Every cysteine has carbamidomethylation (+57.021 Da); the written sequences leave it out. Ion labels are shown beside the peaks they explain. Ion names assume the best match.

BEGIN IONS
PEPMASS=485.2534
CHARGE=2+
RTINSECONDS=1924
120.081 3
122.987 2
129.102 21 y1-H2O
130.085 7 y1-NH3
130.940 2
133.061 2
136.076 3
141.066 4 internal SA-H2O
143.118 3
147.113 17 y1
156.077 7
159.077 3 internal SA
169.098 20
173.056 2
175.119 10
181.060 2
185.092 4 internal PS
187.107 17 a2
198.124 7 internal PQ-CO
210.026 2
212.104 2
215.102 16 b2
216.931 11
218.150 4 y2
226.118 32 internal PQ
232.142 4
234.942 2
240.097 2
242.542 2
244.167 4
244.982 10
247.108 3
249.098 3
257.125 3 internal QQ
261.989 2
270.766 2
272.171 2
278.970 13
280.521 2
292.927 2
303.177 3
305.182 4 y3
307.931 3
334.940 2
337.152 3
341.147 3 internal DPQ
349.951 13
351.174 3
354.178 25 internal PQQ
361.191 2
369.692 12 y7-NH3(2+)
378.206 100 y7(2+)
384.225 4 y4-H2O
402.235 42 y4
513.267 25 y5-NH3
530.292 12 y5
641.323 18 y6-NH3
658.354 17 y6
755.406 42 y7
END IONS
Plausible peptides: {"VDPQQPSAK": "99%"}
Molecular formula: C41H68N12O15
Theoretical neutral mass: 968.4927 Da
Protein: Uncharacterized protein CXorf49 (CXorf49, A8MYA2)
Location: 186-194
Protein's organism: Homo sapiens
Neutral mass: 968.492 Da

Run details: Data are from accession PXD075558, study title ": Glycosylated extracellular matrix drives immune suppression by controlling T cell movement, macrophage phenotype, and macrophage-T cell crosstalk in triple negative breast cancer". Taxon: Homo sapiens. Proteins were proteolysed with trypsin. Instrument used: Q Exactive.